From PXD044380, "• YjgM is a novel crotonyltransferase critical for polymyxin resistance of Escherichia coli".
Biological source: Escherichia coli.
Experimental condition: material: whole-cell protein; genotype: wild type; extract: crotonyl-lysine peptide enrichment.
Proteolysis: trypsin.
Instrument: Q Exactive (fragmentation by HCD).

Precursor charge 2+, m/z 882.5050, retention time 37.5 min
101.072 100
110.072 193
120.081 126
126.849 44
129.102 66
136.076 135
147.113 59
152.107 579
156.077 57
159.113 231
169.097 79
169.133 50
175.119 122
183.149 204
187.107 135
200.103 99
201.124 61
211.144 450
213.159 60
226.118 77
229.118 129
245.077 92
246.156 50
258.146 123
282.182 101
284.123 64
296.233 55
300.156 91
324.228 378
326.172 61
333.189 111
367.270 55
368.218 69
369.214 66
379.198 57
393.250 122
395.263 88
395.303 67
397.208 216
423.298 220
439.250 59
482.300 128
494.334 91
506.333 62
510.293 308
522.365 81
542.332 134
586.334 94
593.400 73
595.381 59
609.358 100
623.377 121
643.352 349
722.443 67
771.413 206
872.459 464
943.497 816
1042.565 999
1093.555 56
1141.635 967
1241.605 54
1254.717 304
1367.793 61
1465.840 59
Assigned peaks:
y1 +R: 175.119
y2 +A: 246.156
y3 +S: 333.189
y5 +GK(+68.03): 586.334
y6 +G: 643.352
y7 +Q: 771.413
y8 +T: 872.459
y9 +A: 943.497
y10 +V: 1042.565
y11 +V: 1141.635
y12 +I: 1254.717
y13 +L: 1367.793
b2 +LD: 229.118
b3 +A: 300.156
b4 +P: 397.208
b5 +L: 510.293
b6 +I: 623.377
b7 +V: 722.443
b4-H2O: 379.198
a2: 201.124
a4: 369.214
a5: 482.300
a6: 595.381
int AP: 169.097
int PL-CO: 183.149
int PL: 211.144
int IV: 213.159
int APL: 282.182
int DAP: 284.123
int PLI: 324.228
int APLI: 395.263
int PLIV: 423.298
int PLIVV: 522.365
int PLIVVA: 593.400
immonium Q: 101.072
Top hit: LDAPLIVVATQGGK(+68.03)SAR (confidence 99%)
Bond coverage: 14 of 16
Species: Escherichia coli
Measured neutral mass: 1762.995 Da
Order not shown by the fragments: L1-D2, G13-K14